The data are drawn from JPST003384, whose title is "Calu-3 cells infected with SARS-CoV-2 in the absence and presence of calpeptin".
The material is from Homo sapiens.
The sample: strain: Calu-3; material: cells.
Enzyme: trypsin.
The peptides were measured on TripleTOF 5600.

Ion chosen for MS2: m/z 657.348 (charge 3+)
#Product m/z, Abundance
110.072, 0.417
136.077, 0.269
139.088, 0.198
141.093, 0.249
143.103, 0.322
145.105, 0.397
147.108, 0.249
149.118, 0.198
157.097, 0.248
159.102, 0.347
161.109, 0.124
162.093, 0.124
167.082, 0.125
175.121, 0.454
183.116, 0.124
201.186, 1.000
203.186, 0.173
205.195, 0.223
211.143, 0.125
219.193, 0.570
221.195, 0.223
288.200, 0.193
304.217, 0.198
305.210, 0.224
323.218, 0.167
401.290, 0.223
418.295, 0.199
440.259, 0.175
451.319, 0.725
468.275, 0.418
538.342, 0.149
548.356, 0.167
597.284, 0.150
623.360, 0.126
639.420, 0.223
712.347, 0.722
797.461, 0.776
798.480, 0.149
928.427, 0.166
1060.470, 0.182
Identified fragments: 175.121 = y1 +R | 288.200 = y2 +L | 401.290 = y3 +L | 538.342 = y4 +H | 797.461 = y7 +GTT | 468.275 = b1 +(itraq8)-Y | 712.347 = b3 +ED | 1060.470 = b6 +FSN | 928.427 = b5-H2O | 110.072 = immonium H | 136.077 = immonium Y | 305.210 = cleaved tag
Best hit: (itraq8)-YEDFSNLGTTHLLR (99%)
Molecular formula: C81[13C]7H136N23[15N]O27; Calculated monoisotopic mass: 1969.0212 Da; Explained intensity: 36%; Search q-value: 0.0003; Protein: Cytochrome b-c1 complex subunit 2, mitochondrial (UQCRC2, P22695); Location: 71-84; Organism: Homo sapiens